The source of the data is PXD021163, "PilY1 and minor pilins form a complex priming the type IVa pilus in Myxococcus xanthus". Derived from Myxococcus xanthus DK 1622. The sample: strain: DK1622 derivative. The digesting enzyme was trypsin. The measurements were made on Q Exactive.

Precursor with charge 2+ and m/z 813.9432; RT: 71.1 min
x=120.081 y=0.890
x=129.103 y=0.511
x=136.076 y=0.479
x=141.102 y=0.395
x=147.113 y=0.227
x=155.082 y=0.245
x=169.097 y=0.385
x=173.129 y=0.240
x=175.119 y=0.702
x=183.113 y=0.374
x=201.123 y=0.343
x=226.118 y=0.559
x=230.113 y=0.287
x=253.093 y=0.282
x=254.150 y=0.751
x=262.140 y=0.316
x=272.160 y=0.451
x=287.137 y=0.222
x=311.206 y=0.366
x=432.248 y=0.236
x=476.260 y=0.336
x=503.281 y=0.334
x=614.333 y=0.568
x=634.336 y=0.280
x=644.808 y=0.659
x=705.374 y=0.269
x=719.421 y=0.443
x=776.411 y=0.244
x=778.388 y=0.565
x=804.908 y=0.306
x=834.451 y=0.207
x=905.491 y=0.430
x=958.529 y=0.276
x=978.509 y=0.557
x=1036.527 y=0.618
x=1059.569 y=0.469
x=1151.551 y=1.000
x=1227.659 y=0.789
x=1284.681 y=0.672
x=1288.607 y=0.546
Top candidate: LSAAGPATNDLLAAVDK
Probability correct: 99%
Modified residues: none; Matched intensity: 46%; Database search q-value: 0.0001; From protein: FHA domain protein (MXAN_1330, Q1DCN6); Location: 546-562; Measured neutral mass: 1625.872 Da; Order not shown by the fragments: L1-S2, P6-A7, N9-L12, A14-V15
Interpreted peaks: 129.10 (y1-H2O), 147.11 (y1), 173.13 (a2), 183.11 (b2-H2O), 201.12 (b2), 226.12 (internal AGP), 230.11 (internal SAA), 254.15 (b3-H2O), 262.14 (y2), 272.16 (b3), 287.14 (internal ATN), 432.25 (y4), 503.28 (y5), 614.33 (y12(2+)), 634.34 (y13-NH3(2+)), 705.37 (y15-NH3(2+)), 958.53 (y9), 1059.57 (y10), 1227.66 (y12), 1284.68 (y13)